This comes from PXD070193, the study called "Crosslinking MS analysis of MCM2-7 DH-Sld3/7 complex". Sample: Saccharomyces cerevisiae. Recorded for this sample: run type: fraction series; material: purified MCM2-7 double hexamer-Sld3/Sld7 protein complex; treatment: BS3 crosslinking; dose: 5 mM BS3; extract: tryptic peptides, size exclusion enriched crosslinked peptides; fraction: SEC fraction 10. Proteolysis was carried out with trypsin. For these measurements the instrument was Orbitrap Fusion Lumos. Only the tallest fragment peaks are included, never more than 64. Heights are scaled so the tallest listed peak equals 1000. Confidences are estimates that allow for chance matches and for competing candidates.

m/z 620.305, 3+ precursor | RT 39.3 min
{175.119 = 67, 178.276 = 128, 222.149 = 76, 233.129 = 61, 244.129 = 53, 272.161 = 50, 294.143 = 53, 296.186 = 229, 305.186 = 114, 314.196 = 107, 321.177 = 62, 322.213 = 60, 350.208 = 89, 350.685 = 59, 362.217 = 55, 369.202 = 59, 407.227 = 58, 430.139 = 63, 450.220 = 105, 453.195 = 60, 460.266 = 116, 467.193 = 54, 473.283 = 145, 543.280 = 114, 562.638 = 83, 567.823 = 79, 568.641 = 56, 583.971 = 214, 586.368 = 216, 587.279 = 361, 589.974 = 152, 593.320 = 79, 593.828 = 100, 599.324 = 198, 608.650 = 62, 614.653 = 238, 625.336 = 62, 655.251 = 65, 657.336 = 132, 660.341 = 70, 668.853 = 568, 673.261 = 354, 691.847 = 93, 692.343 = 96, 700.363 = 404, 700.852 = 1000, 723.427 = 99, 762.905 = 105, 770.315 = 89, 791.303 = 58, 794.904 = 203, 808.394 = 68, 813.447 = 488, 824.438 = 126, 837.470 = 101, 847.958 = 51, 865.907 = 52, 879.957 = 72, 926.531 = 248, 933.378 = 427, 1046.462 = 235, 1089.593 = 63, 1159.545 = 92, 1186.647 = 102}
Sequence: KN(deam)C(cam)GPDPYIIIHESSK, probability 99%
PTMs: deamidation on N2 and carbamidomethylation on C3
Elemental formula: C81H127N21O27S
Monoisotopic mass: 1857.8931 Da
Matched intensity: 39%
Backbone bonds with an ion: 10 of 15
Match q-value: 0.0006
From protein: Minichromosome maintenance protein 5 (MCM5, P29496)
Residues: 234-249
Species: Saccharomyces cerevisiae
Fragment ions:
| m/z | ion |
|---|---|
| 321.18 | y3 |
| 450.22 | y4 |
| 587.28 | y5 |
| 294.14 | y5 2+ |
| 700.36 | y6 |
| 350.69 | y6 2+ |
| 813.45 | y7 |
| 407.23 | y7 2+ |
| 926.53 | y8 |
| 1089.59 | y9 |
| 1186.65 | y10 |
| 593.83 | y10 2+ |
| 808.39 | y14 2+ |
| 865.91 | y15 2+ |
| 244.13 | b2 |
| 673.26 | b6 |
| 770.32 | b7 |
| 933.38 | b8 |
| 467.19 | b8 2+ |
| 1046.46 | b9 |
| 1159.55 | b10 |
| 655.25 | b6-H2O |
| 430.14 | N(deam)C(cam)GP internal |